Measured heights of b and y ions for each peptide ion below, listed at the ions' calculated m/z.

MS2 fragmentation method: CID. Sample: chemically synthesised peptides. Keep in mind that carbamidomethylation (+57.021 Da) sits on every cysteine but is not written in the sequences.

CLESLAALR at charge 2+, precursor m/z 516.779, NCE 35
mz 175.119 abund 89 = y1
mz 272.184 abund 17 = y5++
mz 274.122 abund 308 = b2
mz 288.203 abund 114 = y2
mz 359.240 abund 200 = y3
mz 380.222 abund 6 = y7++
mz 403.165 abund 535 = b3
mz 430.277 abund 455 = y4
mz 490.197 abund 116 = b4
mz 543.361 abund 127 = y5
mz 603.281 abund 93 = b5
mz 630.393 abund 485 = y6
mz 674.318 abund 114 = b6
mz 745.355 abund 73 = b7
mz 759.436 abund 1000 = y7
mz 858.439 abund 69 = b8
mz 872.520 abund 28 = y8

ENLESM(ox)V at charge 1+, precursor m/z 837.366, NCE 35
mz 244.093 abund 11 = b2
mz 265.122 abund 67 = y2
mz 352.154 abund 416 = y3
mz 357.177 abund 48 = b3
mz 481.196 abund 230 = y4
mz 486.219 abund 206 = b4
mz 573.251 abund 316 = b5
mz 594.280 abund 436 = y5
mz 708.323 abund 48 = y6
mz 720.287 abund 1000 = b6

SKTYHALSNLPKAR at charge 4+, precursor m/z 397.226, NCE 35
mz 159.095 abund 2 = b3++
mz 175.119 abund 17 = y1
mz 195.467 abund 1 = y5+++
mz 206.440 abund 1 = b5+++
mz 216.134 abund 54 = b2
mz 230.119 abund 1 = b6+++
mz 233.482 abund 3 = y6+++
mz 236.156 abund 72 = y4++
mz 240.626 abund 3 = b4++
mz 246.156 abund 20 = y2
mz 262.492 abund 4 = y7+++
mz 267.813 abund 2 = b7+++
mz 292.698 abund 23 = y5++
mz 300.187 abund 70 = y8+++
mz 309.156 abund 167 = b5++
mz 317.182 abund 8 = b3
mz 323.866 abund 15 = y9+++
mz 334.838 abund 2 = b9+++
mz 344.674 abund 64 = b6++
mz 349.719 abund 19 = y6++
mz 369.552 abund 316 = y10+++
mz 372.533 abund 18 = b10+++
mz 374.251 abund 44 = y3
mz 393.235 abund 1 = y7++
mz 401.216 abund 4 = b7++
mz 423.907 abund 76 = y11+++
mz 449.777 abund 356 = y8++
mz 457.589 abund 1000 = y12+++
mz 471.261 abund 237 = b13+++
mz 471.304 abund 237 = y4
mz 480.245 abund 14 = b4
mz 485.296 abund 398 = y9++
mz 500.288 abund 75 = y13+++
mz 501.754 abund 104 = b9++
mz 553.825 abund 72 = y10++
mz 558.296 abund 34 = b10++
mz 584.388 abund 19 = y5
mz 617.304 abund 28 = b5
mz 635.357 abund 9 = y11++
mz 685.881 abund 7 = y12++
mz 688.341 abund 5 = b6
mz 698.431 abund 9 = y6
mz 749.928 abund 1 = y13++
mz 785.463 abund 20 = y7
mz 801.425 abund 2 = b7
mz 888.457 abund 1 = b8
mz 898.547 abund 4 = y8
mz 969.584 abund 1 = y9
mz 1002.500 abund 1 = b9

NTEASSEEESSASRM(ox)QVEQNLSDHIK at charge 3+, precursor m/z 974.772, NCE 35
mz 300.161 abund 4 = y5++
mz 345.140 abund 54 = b3
mz 397.256 abund 94 = y3
mz 413.725 abund 3 = y7++
mz 416.178 abund 38 = b4
mz 503.210 abund 26 = b5
mz 512.283 abund 18 = y4
mz 542.275 abund 17 = y9++
mz 590.242 abund 17 = b6
mz 591.809 abund 15 = y10++
mz 599.315 abund 41 = y5
mz 655.839 abund 59 = y11++
mz 712.399 abund 58 = y6
mz 719.284 abund 15 = b7
mz 729.356 abund 74 = y12++
mz 733.305 abund 47 = b14++
mz 806.823 abund 31 = b15++
mz 807.407 abund 85 = y13++
mz 826.442 abund 96 = y7
mz 848.327 abund 57 = b8
mz 850.923 abund 272 = y14++
mz 870.852 abund 64 = b16++
mz 886.441 abund 163 = y15++
mz 920.387 abund 167 = b17++
mz 929.957 abund 178 = y16++
mz 954.500 abund 233 = y8
mz 984.908 abund 13 = b18++
mz 1037.995 abund 149 = y18++
mz 1048.937 abund 61 = b19++
mz 1064.401 abund 26 = b10
mz 1083.543 abund 250 = y9
mz 1102.516 abund 293 = y19++
mz 1105.959 abund 42 = b20++
mz 1151.433 abund 27 = b11
mz 1167.037 abund 195 = y20++
mz 1182.611 abund 94 = y10
mz 1222.471 abund 109 = b12
mz 1254.069 abund 1000 = y22++
mz 1263.530 abund 64 = b23++
mz 1289.588 abund 856 = y23++
mz 1309.503 abund 26 = b13
mz 1310.670 abund 33 = y11
mz 1332.060 abund 45 = b24++
mz 1354.109 abund 571 = y24++
mz 1388.602 abund 139 = b25++
mz 1404.633 abund 12 = y25++
mz 1457.705 abund 16 = y12
mz 1465.604 abund 29 = b14
mz 1612.639 abund 18 = b15
mz 1613.806 abund 2 = y13
mz 1700.839 abund 3 = y14
mz 1740.698 abund 4 = b16
mz 1839.766 abund 21 = b17
mz 1945.940 abund 4 = y17
mz 1968.809 abund 8 = b18

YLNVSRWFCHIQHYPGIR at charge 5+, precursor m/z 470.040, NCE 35
mz 173.116 abund 5 = y3++
mz 175.119 abund 25 = y1
mz 221.642 abund 385 = y4++
mz 248.138 abund 9 = y6+++
mz 277.155 abund 220 = b2
mz 288.203 abund 18 = y2
mz 303.174 abund 128 = y5++
mz 328.519 abund 21 = y8+++
mz 345.224 abund 121 = y3
mz 367.203 abund 12 = b6++
mz 371.703 abund 18 = y6++
mz 374.205 abund 19 = y9+++
mz 391.198 abund 26 = b3
mz 427.549 abund 60 = y10+++
mz 442.277 abund 1000 = y4
mz 490.266 abund 328 = b4
mz 492.275 abund 118 = y8++
mz 492.912 abund 67 = b11+++
mz 533.777 abund 19 = b8++
mz 535.598 abund 28 = b12+++
mz 538.598 abund 71 = y12+++
mz 560.804 abund 71 = y9++
mz 577.298 abund 25 = b5
mz 590.632 abund 60 = y13+++
mz 605.341 abund 52 = y5
mz 613.792 abund 29 = b9++
mz 635.639 abund 58 = b14+++
mz 640.819 abund 32 = y10++
mz 682.322 abund 23 = b10++
mz 686.997 abund 9 = b16+++
mz 690.680 abund 143 = y16+++
mz 714.354 abund 12 = y11++
mz 724.691 abund 54 = b17+++
mz 728.374 abund 6 = y17+++
mz 733.399 abund 429 = b6
mz 738.864 abund 24 = b11++
mz 742.399 abund 13 = y6
mz 802.893 abund 198 = b12++
mz 807.393 abund 5 = y12++
mz 870.458 abund 5 = y7
mz 871.423 abund 212 = b13++
mz 919.478 abund 2 = b7
mz 928.960 abund 1 = y14++
mz 952.954 abund 1 = b14++
mz 983.542 abund 1 = y8
mz 1001.481 abund 1 = b15++
mz 1066.547 abund 1 = b8
mz 1086.533 abund 1 = b17++
mz 1226.578 abund 1 = b9
mz 1476.720 abund 1 = b11
mz 1604.779 abund 1 = b12

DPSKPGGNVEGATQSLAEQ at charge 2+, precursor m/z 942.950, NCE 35
mz 276.119 abund 25 = y2
mz 300.119 abund 66 = b3
mz 347.156 abund 107 = y3
mz 428.214 abund 234 = b4
mz 460.240 abund 54 = y4
mz 491.235 abund 7 = b10++
mz 525.267 abund 2 = b5
mz 547.272 abund 164 = y5
mz 555.265 abund 13 = b12++
mz 582.288 abund 26 = b6
mz 639.310 abund 46 = b7
mz 669.818 abund 39 = b14++
mz 675.331 abund 134 = y6
mz 713.334 abund 50 = b15++
mz 753.353 abund 77 = b8
mz 769.876 abund 215 = b16++
mz 776.378 abund 264 = y7
mz 793.394 abund 168 = y16++
mz 805.394 abund 398 = b17++
mz 836.910 abund 317 = y17++
mz 847.416 abund 82 = y8
mz 852.421 abund 484 = b9
mz 869.916 abund 986 = b18++
mz 885.437 abund 366 = y18++
mz 904.437 abund 309 = y9
mz 981.464 abund 458 = b10
mz 1033.480 abund 203 = y10
mz 1038.485 abund 60 = b11
mz 1109.522 abund 523 = b12
mz 1132.548 abund 66 = y11
mz 1210.570 abund 242 = b13
mz 1246.591 abund 27 = y12
mz 1303.612 abund 35 = y13
mz 1338.628 abund 479 = b14
mz 1360.634 abund 15 = y14
mz 1425.661 abund 166 = b15
mz 1457.687 abund 1000 = y15
mz 1538.745 abund 572 = b16
mz 1585.782 abund 25 = y16
mz 1609.782 abund 469 = b17
mz 1672.814 abund 14 = y17
mz 1738.824 abund 79 = b18

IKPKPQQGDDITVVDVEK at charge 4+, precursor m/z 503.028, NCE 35
mz 147.113 abund 3 = y1
mz 156.450 abund 2 = b4+++
mz 170.123 abund 4 = b3++
mz 188.116 abund 2 = y3++
mz 188.800 abund 2 = b5+++
mz 231.487 abund 5 = b6+++
mz 234.171 abund 12 = b4++
mz 242.186 abund 46 = b2
mz 274.173 abund 8 = b7+++
mz 276.155 abund 29 = y2
mz 293.180 abund 2 = b8+++
mz 295.163 abund 68 = y5++
mz 339.239 abund 8 = b3
mz 344.697 abund 197 = y6++
mz 346.726 abund 5 = b6++
mz 369.865 abund 20 = b10+++
mz 375.224 abund 33 = y3
mz 395.221 abund 534 = y7++
mz 407.559 abund 58 = b11+++
mz 410.756 abund 17 = b7++
mz 439.266 abund 32 = b8++
mz 441.242 abund 746 = b12+++
mz 474.265 abund 114 = b13+++
mz 490.251 abund 166 = y4
mz 496.780 abund 42 = b9++
mz 507.287 abund 1 = b14+++
mz 509.277 abund 4 = y9++
mz 545.630 abund 19 = b15+++
mz 554.293 abund 569 = b10++
mz 564.387 abund 15 = b5
mz 578.653 abund 51 = b16+++
mz 589.319 abund 563 = y5
mz 595.301 abund 5 = y11++
mz 610.835 abund 1000 = b11++
mz 621.667 abund 39 = b17+++
mz 632.674 abund 21 = y17+++
mz 659.330 abund 8 = y12++
mz 661.359 abund 429 = b12++
mz 688.388 abund 353 = y6
mz 710.893 abund 214 = b13++
mz 723.360 abund 6 = y13++
mz 760.428 abund 14 = b14++
mz 789.435 abund 212 = y7
mz 817.941 abund 7 = b15++
mz 820.504 abund 4 = b7
mz 867.475 abund 5 = b16++
mz 877.525 abund 8 = b8
mz 884.460 abund 2 = y16++
mz 992.552 abund 1 = b9

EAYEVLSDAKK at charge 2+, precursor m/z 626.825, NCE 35
mz 201.087 abund 149 = b2
mz 275.208 abund 103 = y2
mz 331.198 abund 67 = y6++
mz 346.245 abund 421 = y3
mz 364.150 abund 138 = b3
mz 445.253 abund 201 = y8++
mz 461.272 abund 391 = y4
mz 548.304 abund 1000 = y5
mz 562.303 abund 744 = y10++
mz 592.261 abund 375 = b5
mz 661.388 abund 867 = y6
mz 705.345 abund 95 = b6
mz 760.456 abund 615 = y7
mz 792.377 abund 204 = b7
mz 889.499 abund 435 = y8
mz 907.404 abund 275 = b8
mz 978.441 abund 78 = b9
mz 1052.562 abund 170 = y9
mz 1106.536 abund 256 = b10
mz 1123.599 abund 179 = y10